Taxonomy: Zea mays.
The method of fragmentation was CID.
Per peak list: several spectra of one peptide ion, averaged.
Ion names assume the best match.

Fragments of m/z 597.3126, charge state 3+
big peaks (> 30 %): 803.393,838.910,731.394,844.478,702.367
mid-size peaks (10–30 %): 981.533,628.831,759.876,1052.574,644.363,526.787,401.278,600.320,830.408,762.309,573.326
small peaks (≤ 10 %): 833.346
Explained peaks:
401.278 y3
573.326 y5
644.363 y6
731.394 y7
844.478 y8
981.533 y9
1052.574 y10
526.787 y10++
600.320 y11++
628.831 y12++
702.367 y13++
759.876 y14++
803.393 y15++
838.910 y16++
What it could be:
* IASDFGFAHLSAGDILR	99%
Modified residues: none
Chemical formula: C81H124N22O24
Monoisotopic mass: 1788.9159 Da
Explained intensity: 94%
Order not fixed by the main ion series: G13-D14, I15-R17